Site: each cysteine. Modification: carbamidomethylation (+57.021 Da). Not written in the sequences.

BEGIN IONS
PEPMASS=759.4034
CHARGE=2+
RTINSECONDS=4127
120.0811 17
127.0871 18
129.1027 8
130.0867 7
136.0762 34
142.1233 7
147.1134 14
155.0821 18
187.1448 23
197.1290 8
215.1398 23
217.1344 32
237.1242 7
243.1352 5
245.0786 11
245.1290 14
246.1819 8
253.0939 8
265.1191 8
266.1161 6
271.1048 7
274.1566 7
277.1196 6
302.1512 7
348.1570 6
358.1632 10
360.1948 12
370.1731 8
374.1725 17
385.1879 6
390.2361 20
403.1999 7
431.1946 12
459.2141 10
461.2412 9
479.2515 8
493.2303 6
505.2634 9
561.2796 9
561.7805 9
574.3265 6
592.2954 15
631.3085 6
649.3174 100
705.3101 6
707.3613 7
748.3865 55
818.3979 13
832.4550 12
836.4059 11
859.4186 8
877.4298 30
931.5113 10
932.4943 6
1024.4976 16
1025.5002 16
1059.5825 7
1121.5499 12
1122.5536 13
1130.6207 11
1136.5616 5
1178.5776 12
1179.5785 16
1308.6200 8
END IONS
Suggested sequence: (carb)-ASSVAQVVTSLQER
Match confidence: 0.35
Other candidates: none
Precursor neutral mass: 1516.792 Da
Identified fragments: 832.4550 y7 | 1059.5825 y9 | 1130.6207 y10 | 271.1048 b3-H2O | 370.1731 b4-H2O

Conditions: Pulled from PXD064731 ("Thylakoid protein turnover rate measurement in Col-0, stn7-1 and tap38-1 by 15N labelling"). The sample was taken from Arabidopsis thaliana. The sample: strain: Col-0; genotype: wild type; treatment: 15N metabolic labelling. Protease for the digest: trypsin. The fragmentation method was HCD, and the measurements were made on Orbitrap Exploris 240.